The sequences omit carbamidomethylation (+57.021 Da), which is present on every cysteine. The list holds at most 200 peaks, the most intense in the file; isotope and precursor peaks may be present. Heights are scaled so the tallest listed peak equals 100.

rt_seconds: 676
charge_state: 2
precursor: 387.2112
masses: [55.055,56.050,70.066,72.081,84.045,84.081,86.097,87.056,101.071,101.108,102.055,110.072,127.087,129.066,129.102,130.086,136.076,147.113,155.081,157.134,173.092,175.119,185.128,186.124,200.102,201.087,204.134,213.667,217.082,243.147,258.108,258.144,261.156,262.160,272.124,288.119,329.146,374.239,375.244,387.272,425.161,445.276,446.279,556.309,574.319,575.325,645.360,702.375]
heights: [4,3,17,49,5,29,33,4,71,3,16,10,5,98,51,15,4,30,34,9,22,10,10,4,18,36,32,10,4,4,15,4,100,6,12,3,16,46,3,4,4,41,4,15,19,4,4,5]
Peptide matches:
1. AGAEALGGK [confident, 99%]
Modified residues: none
Molecular formula: C32H56N10O12
Calculated mass: 772.4079 Da
Precursor error: -0.1 ppm
Matched intensity: 82%
Bonds covered: 8 of 8
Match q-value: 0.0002
Residues whose order the peaks leave open: none
Peak labels:
261.156 y_3+
129.066 b_2+
101.071 a_2+
129.102 y_1-H2O+
374.239 y_4+
445.276 y_5+
201.087 int AE
86.097 Imm-L/I
204.134 y_2+
147.113 y_1+
84.081 Imm-K-NH3
173.092 int AE-CO
574.319 y_6+
200.102 b_3+
102.055 Imm-E
329.146 b_4+
258.108 int GAE
556.309 y_6-H2O+
130.086 y_1-NH3+
272.124 int AEA
185.128 int AL
157.134 int AL-CO
262.160 y_3+ M+1
84.045 Imm-E-H2O
702.375 y_8+
645.360 y_7+
186.124 y_2-H2O+
446.279 y_5+ M+1
575.325 y_6+ M+1
375.244 y_4+ M+1
101.108 Imm-K

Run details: Species of origin: Hyphomicrobium sp. MC8b. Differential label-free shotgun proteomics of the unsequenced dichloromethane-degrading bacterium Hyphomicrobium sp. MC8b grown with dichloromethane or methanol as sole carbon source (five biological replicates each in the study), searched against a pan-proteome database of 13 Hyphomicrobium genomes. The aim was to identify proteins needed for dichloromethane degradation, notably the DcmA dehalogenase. Experimental condition: strain: MC8b; material: cells; medium: mineral minimal medium; time: exponential phase; genome: PRJEB40967. Cleavage enzyme: trypsin. The instrument in this experiment was Q Exactive HF.